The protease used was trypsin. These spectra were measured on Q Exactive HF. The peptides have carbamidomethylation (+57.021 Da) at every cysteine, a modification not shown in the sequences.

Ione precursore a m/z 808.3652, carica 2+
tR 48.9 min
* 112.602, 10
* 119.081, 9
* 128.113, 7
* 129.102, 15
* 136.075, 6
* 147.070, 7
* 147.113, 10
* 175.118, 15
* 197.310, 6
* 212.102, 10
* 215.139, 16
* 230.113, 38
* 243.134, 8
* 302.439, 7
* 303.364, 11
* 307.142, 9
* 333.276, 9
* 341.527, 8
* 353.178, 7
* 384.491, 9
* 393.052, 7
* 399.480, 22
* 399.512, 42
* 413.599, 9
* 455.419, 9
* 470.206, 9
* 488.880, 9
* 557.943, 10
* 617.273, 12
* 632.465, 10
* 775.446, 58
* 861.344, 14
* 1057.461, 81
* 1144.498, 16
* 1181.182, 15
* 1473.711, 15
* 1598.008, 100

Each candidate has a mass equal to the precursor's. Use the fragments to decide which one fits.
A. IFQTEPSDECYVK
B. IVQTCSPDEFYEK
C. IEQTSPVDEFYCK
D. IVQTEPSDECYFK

Answer: C
Totals of matched b and y ions: 1 for A, 1 for B, 8 for C and 3 for D.

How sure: 0.99
Assignments:
129.102 → y1-H2O
136.075 → immonium Y
147.113 → y1
215.139 → a2
243.134 → b2
307.142 → y2
353.178 → b3-H2O
470.206 → y3
617.273 → y4
861.344 → y6
1057.461 → y8
1144.498 → y9